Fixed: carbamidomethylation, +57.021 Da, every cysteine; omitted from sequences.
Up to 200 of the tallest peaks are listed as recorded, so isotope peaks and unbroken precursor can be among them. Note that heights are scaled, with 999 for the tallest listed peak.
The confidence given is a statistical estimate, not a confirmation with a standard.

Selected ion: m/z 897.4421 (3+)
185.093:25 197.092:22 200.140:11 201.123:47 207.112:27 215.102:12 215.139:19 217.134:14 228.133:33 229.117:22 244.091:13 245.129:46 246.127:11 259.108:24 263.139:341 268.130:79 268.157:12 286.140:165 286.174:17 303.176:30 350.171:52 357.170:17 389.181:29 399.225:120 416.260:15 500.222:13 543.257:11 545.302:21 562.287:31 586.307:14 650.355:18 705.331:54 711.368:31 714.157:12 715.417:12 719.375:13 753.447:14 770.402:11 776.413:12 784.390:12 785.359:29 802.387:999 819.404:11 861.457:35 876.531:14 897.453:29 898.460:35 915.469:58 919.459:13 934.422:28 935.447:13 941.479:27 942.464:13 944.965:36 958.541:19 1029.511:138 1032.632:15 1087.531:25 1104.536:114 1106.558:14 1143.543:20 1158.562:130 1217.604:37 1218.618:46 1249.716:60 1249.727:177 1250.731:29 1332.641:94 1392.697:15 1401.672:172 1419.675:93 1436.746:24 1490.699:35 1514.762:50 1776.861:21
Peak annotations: {"303.176": "y2 +QR", "416.260": "y3 +L", "545.302": "y4 +E", "705.331": "y5 +C", "802.387": "y6 +P", "915.469": "y7 +L", "1029.511": "y8 +N", "1158.562": "y9 +E", "215.102": "b2 +[+42.0106]-AT", "286.140": "b3 +A", "399.225": "b4 +I", "562.287": "b5 +Y", "941.479": "b8 +LEH", "1104.536": "b9 +Y", "1217.604": "b10 +L", "1332.641": "b11 +D", "1419.675": "b12 +S", "944.965": "b16^2+", "785.359": "y6-NH3", "935.447": "y15-NH3^2+", "197.092": "b2-H2O", "268.130": "b3-H2O", "1401.672": "b12-H2O", "1514.762": "b13-H2O", "200.140": "internal NL-CO", "201.123": "internal SI", "228.133": "internal NL", "229.117": "internal LD", "244.091": "internal EN", "286.174": "internal TAI", "543.257": "internal YLEH"}
What it could be:
- [+42.0106]-ATAIYLEHYLDSIENLPCELQR - 99%
Modified residues: acetylation on the N-terminus | Formula: C119H184N30O39S | Error: -0.5 ppm | Intensity explained: 65% | Backbone bonds with an ion: 17 of 21 | Protein: Inhibitor of growth protein (ing5a, A5WVS7) | Protein's organism: Danio rerio | Measured neutral mass: 2689.304 Da

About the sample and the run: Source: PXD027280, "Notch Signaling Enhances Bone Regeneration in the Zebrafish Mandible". In terms of species, the sample is from Danio rerio. The sample: material: regenerating mandible tissue. Proteolysis was carried out with trypsin. Recorded on Q Exactive HF. Multiply charged fragments may be listed at their singly charged m/z, since the data were charge-deconvoluted.